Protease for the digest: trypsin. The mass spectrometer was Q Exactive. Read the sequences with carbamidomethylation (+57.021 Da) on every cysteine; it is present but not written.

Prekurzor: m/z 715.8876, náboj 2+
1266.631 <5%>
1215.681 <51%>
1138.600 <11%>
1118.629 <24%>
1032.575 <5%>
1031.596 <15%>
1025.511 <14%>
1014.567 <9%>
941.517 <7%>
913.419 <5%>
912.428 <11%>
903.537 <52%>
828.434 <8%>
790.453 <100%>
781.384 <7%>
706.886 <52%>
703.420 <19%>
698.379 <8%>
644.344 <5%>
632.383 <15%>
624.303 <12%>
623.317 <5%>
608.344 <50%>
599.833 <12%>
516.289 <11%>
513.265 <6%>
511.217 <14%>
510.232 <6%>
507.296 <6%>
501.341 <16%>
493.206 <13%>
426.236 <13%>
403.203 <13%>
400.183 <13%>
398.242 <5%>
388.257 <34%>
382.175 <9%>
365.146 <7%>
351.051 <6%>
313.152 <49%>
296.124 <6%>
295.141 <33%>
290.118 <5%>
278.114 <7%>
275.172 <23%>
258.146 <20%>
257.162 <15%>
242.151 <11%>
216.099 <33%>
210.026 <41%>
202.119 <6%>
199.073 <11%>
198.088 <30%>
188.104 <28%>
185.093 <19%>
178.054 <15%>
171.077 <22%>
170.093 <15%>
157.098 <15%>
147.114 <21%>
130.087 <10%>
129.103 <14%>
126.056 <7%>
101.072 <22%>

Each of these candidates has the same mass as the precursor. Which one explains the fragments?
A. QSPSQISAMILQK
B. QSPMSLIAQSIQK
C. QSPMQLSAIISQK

(A)
A count of matched b and y ions gives 15 for A, 9 for B and 7 for C.

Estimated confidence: firm
Annotation: a1 at 101.072, y1-H2O at 129.103, y1-NH3 at 130.087, y1 at 147.114, int. SP-CO at 157.098, int. SP at 185.093, a2 at 188.104, b2-H2O at 198.088, b2-NH3 at 199.073, b2 at 216.099, int. QI at 242.151, y2-H2O at 257.162, y2-NH3 at 258.146, y2 at 275.172, int. SAM at 290.118, b3-H2O at 295.141, b3-NH3 at 296.124, b3 at 313.152, b4-H2O at 382.175, y3 at 388.257, b4 at 400.183, int. ISAM at 403.203, int. PSQI at 426.236, y4 at 501.341, y9-H2O++ at 507.296, b5-H2O at 510.232, b5-NH3 at 511.217, int. PSQIS at 513.265, y11-NH3++ at 599.833, y11++ at 608.344, b6-H2O at 623.317, b6-NH3 at 624.303, y5 at 632.383, y6 at 703.420, p-H2O++ at 706.886, b8-H2O at 781.384, y7 at 790.453, y8 at 903.537, b9-H2O at 912.428, b9-NH3 at 913.419, y9-NH3 at 1014.567, b10-H2O at 1025.511, y9 at 1031.596, y10 at 1118.629, b11-H2O at 1138.600, y11 at 1215.681